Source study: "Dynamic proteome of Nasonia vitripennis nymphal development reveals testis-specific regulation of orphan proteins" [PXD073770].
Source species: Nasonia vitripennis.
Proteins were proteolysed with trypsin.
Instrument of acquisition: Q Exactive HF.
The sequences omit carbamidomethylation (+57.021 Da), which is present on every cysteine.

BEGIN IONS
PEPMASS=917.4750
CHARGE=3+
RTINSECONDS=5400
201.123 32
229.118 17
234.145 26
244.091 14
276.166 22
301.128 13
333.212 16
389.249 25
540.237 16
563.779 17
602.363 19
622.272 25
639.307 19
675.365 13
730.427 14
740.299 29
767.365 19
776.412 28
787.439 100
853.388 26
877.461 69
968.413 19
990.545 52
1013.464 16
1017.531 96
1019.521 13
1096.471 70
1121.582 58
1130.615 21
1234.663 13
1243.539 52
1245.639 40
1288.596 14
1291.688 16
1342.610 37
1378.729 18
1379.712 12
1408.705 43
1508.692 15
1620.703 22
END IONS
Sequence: DIPAQNEVQYTLSGIMLTTDQVVSK
Confidence: 0.90
Not ruled out: none
Modifications: none; Formula: C119H196N30O42S; Share of listed intensity explained: 33%; Backbone bonds with an ion: 12 of 24
Fragment matches: 234.15 (y2), 333.21 (y3), 675.37 (y6), 776.41 (y7), 877.46 (y8), 990.55 (y9), 1121.58 (y10), 1234.66 (y11), 1291.69 (y12), 1378.73 (y13), 229.12 (b2), 639.31 (b6), 201.12 (a2), 540.24 (PAQNE internal)
Probably mixed in: HYFYELDQFVYDITEGQNVITR (3+, m/z 917.44): 276.17 (y2), 301.13 (b2), 389.25 (y3), 602.36 (y5), 740.30 (b5), 787.44 (y7), 853.39 (b6), 968.41 (b7), 1017.53 (y9), 1096.47 (b8), 1130.62 (y10), 1243.54 (b9), 1245.64 (y11), 1342.61 (b10), 1408.71 (y12), 1620.70 (b12)